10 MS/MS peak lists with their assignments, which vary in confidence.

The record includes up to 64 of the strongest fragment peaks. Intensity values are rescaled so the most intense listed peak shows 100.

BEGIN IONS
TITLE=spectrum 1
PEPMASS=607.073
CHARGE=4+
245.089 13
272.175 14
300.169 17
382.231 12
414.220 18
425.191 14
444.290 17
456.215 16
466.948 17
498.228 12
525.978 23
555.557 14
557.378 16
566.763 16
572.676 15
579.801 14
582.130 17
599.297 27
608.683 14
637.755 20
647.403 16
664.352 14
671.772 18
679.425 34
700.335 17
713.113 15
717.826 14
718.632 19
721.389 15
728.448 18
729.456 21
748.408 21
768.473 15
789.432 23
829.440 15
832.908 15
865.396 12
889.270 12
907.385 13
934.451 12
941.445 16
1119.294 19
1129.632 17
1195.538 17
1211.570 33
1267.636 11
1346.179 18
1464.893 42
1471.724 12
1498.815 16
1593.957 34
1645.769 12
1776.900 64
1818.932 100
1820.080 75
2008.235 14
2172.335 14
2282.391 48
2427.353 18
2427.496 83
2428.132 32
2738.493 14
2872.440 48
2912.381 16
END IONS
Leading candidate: LHWLVLGTHTSDEQNHLVVAR
Reliability: 40%
Peak annotations:
ion	m/z
y4	444.29
y5	557.38
y11	1267.64
b13-H2O	1471.72
y16	1776.90

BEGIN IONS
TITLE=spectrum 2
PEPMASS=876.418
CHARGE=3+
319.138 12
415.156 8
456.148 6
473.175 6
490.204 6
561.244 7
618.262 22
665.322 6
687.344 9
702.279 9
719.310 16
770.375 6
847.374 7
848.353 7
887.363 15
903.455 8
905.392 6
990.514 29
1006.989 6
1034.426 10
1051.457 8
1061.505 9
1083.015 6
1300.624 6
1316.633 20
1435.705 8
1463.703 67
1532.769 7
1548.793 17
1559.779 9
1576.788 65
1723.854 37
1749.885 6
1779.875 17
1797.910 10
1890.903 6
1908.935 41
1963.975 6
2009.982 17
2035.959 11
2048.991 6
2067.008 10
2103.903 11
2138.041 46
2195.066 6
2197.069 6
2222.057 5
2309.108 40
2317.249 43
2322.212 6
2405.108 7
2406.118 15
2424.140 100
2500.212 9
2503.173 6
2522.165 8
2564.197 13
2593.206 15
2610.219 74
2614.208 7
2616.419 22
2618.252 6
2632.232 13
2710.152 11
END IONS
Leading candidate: SGPFGQLFRPDNFIFGQTGAGNNW
Reliability: 99%
Modified residues: none | Source protein: Tubulin beta-6 chain (Tubb6, Q922F4) | Protein positions: 78-101
Peak annotations:
ion	m/z
y2	319.14
y4-NH3	473.18
y4	490.20
y5	561.24
y6	618.26
b7	687.34
y7-NH3	702.28
y7	719.31
y8	847.37
y9-NH3	887.36
b9	990.51
y10-NH3	1034.43
y10	1051.46
y19-NH3++	1083.02
b12	1316.63
a13	1435.71
b13	1463.70
a14	1548.79
b14	1576.79
b15	1723.85
b17	1908.94
b18	2009.98
y18-H2O	2035.96
b19-H2O	2048.99
b19	2067.01
b20	2138.04
b21	2195.07
b22	2309.11
b23-NH3	2406.12

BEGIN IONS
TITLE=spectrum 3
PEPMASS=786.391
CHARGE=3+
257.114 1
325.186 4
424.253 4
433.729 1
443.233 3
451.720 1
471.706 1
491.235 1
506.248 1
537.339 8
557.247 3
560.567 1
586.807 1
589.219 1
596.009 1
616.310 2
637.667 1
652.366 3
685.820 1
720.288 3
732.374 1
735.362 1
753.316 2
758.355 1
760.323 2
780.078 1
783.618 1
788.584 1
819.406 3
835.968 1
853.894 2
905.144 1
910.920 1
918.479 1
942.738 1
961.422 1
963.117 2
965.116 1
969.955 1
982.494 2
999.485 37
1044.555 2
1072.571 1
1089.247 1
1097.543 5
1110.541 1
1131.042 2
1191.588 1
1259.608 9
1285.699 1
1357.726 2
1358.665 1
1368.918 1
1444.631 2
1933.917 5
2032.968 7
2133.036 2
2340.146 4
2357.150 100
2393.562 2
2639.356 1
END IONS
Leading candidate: PGAVVIDC[Carbamidomethyl]GINYVPDDTKPNGR
Reliability: 90%
Modified residues: carbamidomethylation on C8 | Source protein: C-1-tetrahydrofolate synthase, cytoplasmic (Mthfd1, Q922D8) | Protein positions: 229-250
Peak annotations:
ion	m/z
b4	325.19
b5	424.25
y4	443.23
y8++	451.72
y9-H2O++	491.24
b6	537.34
b7	652.37
y16++	910.92
b10	982.49
y9	999.49
b12	1259.61
b13	1358.67
y17	1933.92
y18	2032.97
prec	2357.15

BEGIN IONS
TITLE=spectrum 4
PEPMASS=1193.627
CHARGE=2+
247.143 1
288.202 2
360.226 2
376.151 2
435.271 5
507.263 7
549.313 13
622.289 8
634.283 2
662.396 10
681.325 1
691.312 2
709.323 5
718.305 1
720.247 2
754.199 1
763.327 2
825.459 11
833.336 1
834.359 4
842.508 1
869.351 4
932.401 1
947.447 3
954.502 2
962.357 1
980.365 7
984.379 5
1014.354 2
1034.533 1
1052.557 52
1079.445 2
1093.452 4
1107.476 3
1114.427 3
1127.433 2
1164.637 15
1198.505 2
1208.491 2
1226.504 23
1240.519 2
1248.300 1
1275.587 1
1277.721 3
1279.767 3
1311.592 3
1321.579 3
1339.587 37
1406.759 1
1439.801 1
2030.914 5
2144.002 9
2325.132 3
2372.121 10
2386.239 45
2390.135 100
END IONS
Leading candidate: M[Oxidation]SASQLEALC[Carbamidomethyl]PQVINAALALAAK
Reliability: 80%
Peak annotations:
ion	m/z
b6	634.28
b7	763.33
b8	834.36
y9	842.51
b9	947.45
b10	1107.48
y13	1279.77
y14	1439.80
prec	2386.24

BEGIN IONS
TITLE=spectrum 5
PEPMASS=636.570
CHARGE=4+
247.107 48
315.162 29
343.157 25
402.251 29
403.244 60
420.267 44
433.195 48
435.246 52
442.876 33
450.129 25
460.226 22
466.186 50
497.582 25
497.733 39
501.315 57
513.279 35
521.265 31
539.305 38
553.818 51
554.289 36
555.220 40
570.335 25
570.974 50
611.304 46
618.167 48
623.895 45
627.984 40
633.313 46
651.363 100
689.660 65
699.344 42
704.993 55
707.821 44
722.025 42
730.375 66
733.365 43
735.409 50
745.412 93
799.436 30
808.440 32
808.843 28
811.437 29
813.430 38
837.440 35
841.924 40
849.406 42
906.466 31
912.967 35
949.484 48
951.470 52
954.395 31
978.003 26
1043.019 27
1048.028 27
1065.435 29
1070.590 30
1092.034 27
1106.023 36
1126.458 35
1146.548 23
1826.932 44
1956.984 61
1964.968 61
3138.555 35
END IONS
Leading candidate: none found

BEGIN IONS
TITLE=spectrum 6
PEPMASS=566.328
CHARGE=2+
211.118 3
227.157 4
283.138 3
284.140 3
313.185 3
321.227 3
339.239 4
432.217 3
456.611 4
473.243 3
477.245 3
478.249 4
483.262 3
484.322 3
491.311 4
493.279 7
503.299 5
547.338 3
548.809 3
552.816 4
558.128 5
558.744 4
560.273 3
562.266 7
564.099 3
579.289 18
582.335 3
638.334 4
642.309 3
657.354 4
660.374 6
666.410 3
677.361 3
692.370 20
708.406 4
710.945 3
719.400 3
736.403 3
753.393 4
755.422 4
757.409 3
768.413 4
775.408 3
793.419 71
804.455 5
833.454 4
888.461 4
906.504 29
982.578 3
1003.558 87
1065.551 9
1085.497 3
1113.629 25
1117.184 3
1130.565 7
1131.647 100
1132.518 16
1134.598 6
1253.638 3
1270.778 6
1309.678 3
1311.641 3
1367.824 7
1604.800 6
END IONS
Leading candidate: KPITIFQER
Reliability: 99%
Modified residues: none
Peak annotations:
ion	m/z
b3-H2O	321.23
b3	339.24
y3	432.22
y8-H2O++	493.28
y4-NH3	562.27
y4	579.29
y5	692.37
y6-H2O	775.41
y6	793.42
y7	906.50
y8	1003.56
prec	1131.65

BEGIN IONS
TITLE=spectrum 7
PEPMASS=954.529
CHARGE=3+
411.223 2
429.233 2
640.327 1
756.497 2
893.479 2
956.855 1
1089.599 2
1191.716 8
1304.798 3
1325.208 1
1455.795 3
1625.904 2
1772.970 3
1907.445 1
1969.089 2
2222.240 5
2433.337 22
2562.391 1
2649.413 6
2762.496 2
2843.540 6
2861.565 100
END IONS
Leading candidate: VLSEPNPRPVFGIC[Trioxidation]LGHQLLALAIGAK
Reliability: 40%
Peak annotations:
ion	m/z
b4-H2O	411.22
b4	429.23
b6	640.33
y8	756.50
b8	893.48
b10	1089.60
y12	1191.72
y13	1304.80
y25++	1325.21
y14	1455.80
y16	1625.90
y17	1772.97
y19	1969.09
y21	2222.24
y23	2433.34
y24	2562.39
y25	2649.41
y26	2762.50
prec	2861.57

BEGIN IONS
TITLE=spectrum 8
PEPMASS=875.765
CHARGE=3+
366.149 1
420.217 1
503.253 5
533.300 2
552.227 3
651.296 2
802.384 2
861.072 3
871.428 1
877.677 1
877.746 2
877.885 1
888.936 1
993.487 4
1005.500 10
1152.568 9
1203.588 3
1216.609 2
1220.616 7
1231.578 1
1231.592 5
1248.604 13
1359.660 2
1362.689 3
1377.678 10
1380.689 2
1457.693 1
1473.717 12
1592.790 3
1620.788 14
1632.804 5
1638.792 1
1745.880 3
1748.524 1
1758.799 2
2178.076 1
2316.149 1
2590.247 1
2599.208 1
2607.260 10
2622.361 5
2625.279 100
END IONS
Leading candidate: GHNGWVTQIAT[Dehydrated]TPQFPDM[Oxidation]ILSASR
Reliability: 20%
Other possibilities: GHNGWVTQIATT[Dehydrated]PQFPDM[Oxidation]ILSASR (confidence 20%)
Same sequence; the site is what is uncertain.
Peak annotations under the best match:
ion	m/z
b4	366.15
y4	420.22
y9++	503.25
y5	533.30
b5	552.23
b6	651.30
b15-NH3++	802.38
b9	993.49
y9	1005.50
y10	1152.57
a12	1220.62
b12-NH3	1231.59
b12	1248.60
y12-H2O	1359.66
y12	1377.68
b14	1473.72
a15	1592.79
b15	1620.79
y15	1632.80
y16	1745.88
prec	2625.28

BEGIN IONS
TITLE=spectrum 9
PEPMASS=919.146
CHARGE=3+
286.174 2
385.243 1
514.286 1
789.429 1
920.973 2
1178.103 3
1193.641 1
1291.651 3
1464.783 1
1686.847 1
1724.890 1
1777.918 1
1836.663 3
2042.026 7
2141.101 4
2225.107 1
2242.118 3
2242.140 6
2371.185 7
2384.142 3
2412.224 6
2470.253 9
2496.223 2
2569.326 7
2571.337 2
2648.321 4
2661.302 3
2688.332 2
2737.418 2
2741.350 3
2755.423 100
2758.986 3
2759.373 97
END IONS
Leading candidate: SVVVETVYTHVLHPYPTQITQSEK
Reliability: 90%
Modified residues: none | Source protein: Dolichyl-diphosphooligosaccharide--protein glycosyltransferase subunit 1 (Rpn1, Q91YQ5) | Protein positions: 129-152
Peak annotations:
ion	m/z
b3	286.17
b4	385.24
b5	514.29
y11	1291.65
b13	1464.78
b15	1724.89
y15	1777.92
y17	2042.03
y18	2141.10
y19-NH3	2225.11
y19	2242.14
y20	2371.19
y21	2470.25
y22	2569.33
prec	2755.42

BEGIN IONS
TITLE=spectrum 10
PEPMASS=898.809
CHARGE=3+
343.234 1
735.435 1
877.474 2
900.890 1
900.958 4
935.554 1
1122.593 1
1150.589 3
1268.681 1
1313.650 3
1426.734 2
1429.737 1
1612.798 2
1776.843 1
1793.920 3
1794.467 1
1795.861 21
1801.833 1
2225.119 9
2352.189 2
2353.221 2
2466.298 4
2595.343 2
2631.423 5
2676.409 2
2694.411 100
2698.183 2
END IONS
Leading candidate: VEIKPEM[Oxidation]IGHYLGEFSITYKPVK
Reliability: 90%
Modified residues: oxidation on M7 | Source protein: Small ribosomal subunit protein uS19 (Rps15, P62843) | Protein positions: 105-127
Peak annotations:
ion	m/z
y3	343.23
y6	735.44
prec-CH4SO+++	877.47
y8	935.55
a10	1122.59
b10	1150.59
y11	1268.68
b11	1313.65
b12	1426.73
b14	1612.80
y19	2225.12
b20	2352.19
y20	2353.22
y21	2466.30
y22	2595.34
prec	2694.41

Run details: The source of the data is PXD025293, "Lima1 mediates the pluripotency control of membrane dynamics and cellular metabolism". Biological source: Mus musculus. Proteolytic enzyme: trypsin. The instrument was timsTOF Pro. Fragment m/z values are singly charged equivalents where a charge could be assigned, and as recorded otherwise.